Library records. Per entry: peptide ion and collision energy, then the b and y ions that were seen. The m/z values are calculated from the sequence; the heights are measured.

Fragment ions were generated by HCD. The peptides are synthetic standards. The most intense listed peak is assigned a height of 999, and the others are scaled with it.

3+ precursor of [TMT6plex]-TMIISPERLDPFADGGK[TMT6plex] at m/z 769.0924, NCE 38
331.218, 150 [b1]
376.276, 60 [y1]
433.297, 40 [y2]
460.756, 30 [y7(2+)]
462.258, 150 [b2]
490.319, 430 [y3]
575.342, 160 [b3]
579.331, 90 [b8(2+)]
605.346, 100 [y4]
635.873, 20 [b9(2+)]
652.862, 40 [y10(2+)]
676.383, 90 [y5]
688.427, 120 [b4]
693.387, 999 [b10(2+)]
765.909, 20 [y12(2+)]
775.459, 110 [b5]
809.425, 30 [y13(2+)]
815.447, 10 [b12(2+)]
823.451, 30 [y6]
865.967, 40 [y14(2+)]
908.479, 70 [b14(2+)]
920.504, 430 [y7]
922.509, 60 [y15(2+)]
988.030, 30 [y16(2+)]
1001.554, 20 [b7]
1035.531, 20 [y8]
1385.766, 20 [b10]

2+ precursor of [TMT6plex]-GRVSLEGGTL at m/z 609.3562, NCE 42
132.102, 666 [y1]
233.150, 749 [y2]
287.192, 95 [b1]
290.171, 36 [y3]
371.742, 178 [b5(2+)]
436.264, 999 [b6(2+)]
443.293, 155 [b2]
464.774, 464 [b7(2+)]
476.235, 12 [y5]
493.285, 678 [b8(2+)]
542.361, 48 [b3]
543.809, 380 [b9(2+)]
629.393, 95 [b4]
742.477, 71 [b5]
775.420, 12 [y8]
871.520, 166 [b6]
928.541, 107 [b7]
985.563, 166 [b8]
1086.610, 24 [b9]

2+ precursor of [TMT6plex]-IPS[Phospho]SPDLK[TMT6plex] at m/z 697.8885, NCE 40
343.254, 999 [b1]
351.223, 50 [y4(2+)]
376.276, 360 [y1]
440.307, 20 [b2]
489.360, 559 [y2]
604.387, 60 [y3]
701.440, 160 [y4]
788.472, 60 [y5]

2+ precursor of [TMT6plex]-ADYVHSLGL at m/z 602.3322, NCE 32
189.123, 50 [y2]
301.207, 10 [b1]
302.207, 20 [y3]
389.239, 30 [y4]
394.719, 20 [y7(2+)]
408.216, 699 [b5(2+)]
416.234, 90 [b2]
451.732, 999 [b6(2+)]
452.232, 340 [y8(2+)]
508.274, 150 [b7(2+)]
526.298, 70 [y5]
536.785, 370 [b8(2+)]
579.298, 140 [b3]
678.366, 569 [b4]
788.430, 20 [y7]
815.425, 130 [b5]
902.457, 20 [b6]
903.457, 10 [y8]

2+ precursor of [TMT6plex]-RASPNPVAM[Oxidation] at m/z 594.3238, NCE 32
166.053, 160 [y1]
237.090, 240 [y2]
378.222, 210 [b5(2+)]
386.271, 10 [b1]
426.748, 749 [b6(2+)]
433.212, 100 [y4]
476.282, 999 [b7(2+)]
511.801, 689 [b8(2+)]
544.340, 40 [b3]
644.307, 10 [y6]
755.436, 410 [b5]
852.489, 10 [b6]
951.557, 240 [b7]
1022.594, 120 [b8]

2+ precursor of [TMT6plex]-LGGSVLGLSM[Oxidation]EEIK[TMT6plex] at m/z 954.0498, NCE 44
343.254, 470 [b1]
376.276, 999 [y1]
400.276, 240 [b2]
457.297, 280 [b3]
489.360, 430 [y2]
544.329, 989 [b4]
618.402, 200 [y3]
643.398, 639 [b5]
747.445, 130 [y4]
756.482, 400 [b6]
813.503, 549 [b7]
926.587, 190 [b8]
1013.619, 110 [b9]